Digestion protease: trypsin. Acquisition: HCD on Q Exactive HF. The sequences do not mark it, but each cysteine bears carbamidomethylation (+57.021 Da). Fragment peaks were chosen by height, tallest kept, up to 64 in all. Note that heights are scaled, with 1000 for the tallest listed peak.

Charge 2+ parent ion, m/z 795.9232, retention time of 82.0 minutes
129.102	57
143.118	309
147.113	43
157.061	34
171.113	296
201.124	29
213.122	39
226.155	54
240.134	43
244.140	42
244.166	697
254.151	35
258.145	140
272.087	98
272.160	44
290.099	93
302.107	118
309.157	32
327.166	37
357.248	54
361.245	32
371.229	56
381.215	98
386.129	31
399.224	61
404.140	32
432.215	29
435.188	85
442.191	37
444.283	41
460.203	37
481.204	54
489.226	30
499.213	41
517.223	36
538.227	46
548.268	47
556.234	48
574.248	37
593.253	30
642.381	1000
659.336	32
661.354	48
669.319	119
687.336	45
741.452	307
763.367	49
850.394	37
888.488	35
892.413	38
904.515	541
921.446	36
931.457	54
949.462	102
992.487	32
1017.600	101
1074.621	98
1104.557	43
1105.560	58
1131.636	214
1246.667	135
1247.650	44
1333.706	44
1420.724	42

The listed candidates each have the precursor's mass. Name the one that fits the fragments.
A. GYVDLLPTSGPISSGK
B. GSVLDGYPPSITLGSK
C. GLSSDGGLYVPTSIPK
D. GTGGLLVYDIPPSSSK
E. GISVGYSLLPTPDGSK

Select C (GLSSDGGLYVPTSIPK).

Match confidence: almost certain
Marked peaks: 147.113 is y1, 244.166 is y2, 357.248 is y3, 444.283 is y4, 642.381 is y6, 741.452 is y7, 904.515 is y8, 1017.600 is y9, 1074.621 is y10, 1131.636 is y11, 1246.667 is y12, 1333.706 is y13, 1420.724 is y14, 171.113 is b2, 258.145 is b3, 460.203 is b5, 517.223 is b6, 574.248 is b7, 687.336 is b8, 850.394 is b9, 949.462 is b10, 129.102 is y1-H2O, 226.155 is y2-H2O, 240.134 is b3-H2O, 327.166 is b4-H2O, 442.191 is b5-H2O, 499.213 is b6-H2O, 556.234 is b7-H2O, 669.319 is b8-H2O, 931.457 is b10-H2O, 143.118 is a2, 659.336 is a8, 201.124 is int LS, 272.087 is int SSD-H2O, 290.099 is int SSD, 399.224 is int PTSI